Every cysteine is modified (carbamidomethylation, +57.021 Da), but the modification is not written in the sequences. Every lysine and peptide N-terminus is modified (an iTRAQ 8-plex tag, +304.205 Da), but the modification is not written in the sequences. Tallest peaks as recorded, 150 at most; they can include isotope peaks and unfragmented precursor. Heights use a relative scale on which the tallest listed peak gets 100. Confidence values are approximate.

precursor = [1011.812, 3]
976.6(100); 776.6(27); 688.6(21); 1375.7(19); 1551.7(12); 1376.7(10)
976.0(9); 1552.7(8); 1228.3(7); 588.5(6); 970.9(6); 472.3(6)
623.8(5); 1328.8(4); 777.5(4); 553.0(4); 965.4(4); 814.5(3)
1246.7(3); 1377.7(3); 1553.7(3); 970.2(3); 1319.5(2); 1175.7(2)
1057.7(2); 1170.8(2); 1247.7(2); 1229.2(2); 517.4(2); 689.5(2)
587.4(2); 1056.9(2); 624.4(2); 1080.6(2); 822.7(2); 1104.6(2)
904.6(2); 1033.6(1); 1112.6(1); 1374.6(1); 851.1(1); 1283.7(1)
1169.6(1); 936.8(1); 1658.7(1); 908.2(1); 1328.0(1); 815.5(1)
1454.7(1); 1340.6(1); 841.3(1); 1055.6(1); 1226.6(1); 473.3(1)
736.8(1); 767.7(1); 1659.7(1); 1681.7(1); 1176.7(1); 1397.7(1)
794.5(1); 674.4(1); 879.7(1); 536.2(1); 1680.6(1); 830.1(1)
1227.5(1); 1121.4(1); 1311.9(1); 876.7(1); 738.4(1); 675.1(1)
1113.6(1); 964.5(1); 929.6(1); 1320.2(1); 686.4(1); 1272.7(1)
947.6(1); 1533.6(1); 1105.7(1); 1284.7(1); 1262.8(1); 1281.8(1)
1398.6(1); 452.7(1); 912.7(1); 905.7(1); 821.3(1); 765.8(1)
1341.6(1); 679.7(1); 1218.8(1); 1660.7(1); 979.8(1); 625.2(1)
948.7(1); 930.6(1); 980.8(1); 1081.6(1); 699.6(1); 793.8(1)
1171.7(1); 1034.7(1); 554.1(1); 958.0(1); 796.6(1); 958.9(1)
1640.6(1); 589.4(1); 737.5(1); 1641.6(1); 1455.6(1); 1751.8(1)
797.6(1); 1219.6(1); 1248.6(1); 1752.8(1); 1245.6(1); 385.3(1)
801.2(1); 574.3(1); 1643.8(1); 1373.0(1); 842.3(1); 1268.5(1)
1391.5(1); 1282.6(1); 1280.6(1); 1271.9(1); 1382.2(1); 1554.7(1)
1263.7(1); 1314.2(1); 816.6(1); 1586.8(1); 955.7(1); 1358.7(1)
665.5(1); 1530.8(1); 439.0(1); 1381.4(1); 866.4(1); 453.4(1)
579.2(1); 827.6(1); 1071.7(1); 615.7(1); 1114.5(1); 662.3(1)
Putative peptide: none found
Precursor neutral mass: 3032.414 Da

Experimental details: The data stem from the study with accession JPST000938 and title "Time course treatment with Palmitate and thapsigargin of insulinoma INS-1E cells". The sample material stems from Rattus rattus. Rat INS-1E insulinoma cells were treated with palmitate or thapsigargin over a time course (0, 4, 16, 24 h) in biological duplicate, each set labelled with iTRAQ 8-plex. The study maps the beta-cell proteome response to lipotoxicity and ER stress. Recorded for this sample: material: INS-1E insulinoma cells; strain: INS-1E. Digestion was done with trypsin. Mass spectrometer: LTQ Orbitrap Velos. Fragmentation method: CID. Fragment tolerance: 0.5 m/z.